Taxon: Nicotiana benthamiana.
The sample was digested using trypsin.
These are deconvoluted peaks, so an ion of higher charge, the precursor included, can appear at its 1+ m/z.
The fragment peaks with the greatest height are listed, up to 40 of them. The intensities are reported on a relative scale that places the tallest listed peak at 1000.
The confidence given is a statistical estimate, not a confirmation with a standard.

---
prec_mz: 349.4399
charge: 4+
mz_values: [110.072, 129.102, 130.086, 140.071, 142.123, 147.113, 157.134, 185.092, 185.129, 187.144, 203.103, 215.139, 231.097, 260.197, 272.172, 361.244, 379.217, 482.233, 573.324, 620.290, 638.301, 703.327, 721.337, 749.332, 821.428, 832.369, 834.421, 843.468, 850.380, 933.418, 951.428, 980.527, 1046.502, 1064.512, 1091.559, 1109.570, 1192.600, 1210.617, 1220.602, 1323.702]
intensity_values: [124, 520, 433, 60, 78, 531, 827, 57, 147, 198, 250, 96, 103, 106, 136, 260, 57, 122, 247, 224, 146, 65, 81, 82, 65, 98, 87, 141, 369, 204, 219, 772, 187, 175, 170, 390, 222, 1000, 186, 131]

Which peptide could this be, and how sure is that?
ALTEHRNPDTLK (confident, 99%)

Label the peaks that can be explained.
1210.617 y10, 157.134 a2, 980.527 y8, 147.113 y1, 129.102 y1-H2O, 130.086 y1-NH3, 1109.570 y9, 361.244 y3, 203.103 int TE-CO, 573.324 y5, 1192.600 y10-H2O, 187.144 int LT-CO, 1091.559 y9-H2O, 185.129 b2, 843.468 y7, 1323.702 y11, 110.072 Imm-H, 260.197 y2, 231.097 int TE, 215.139 int LT

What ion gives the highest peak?
m/z 1210.617 is due to y10, that is, the last 10 residues (TEHRNPDTLK), charge 1+.

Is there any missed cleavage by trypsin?
1 left uncut: after R6.

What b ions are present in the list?
b2.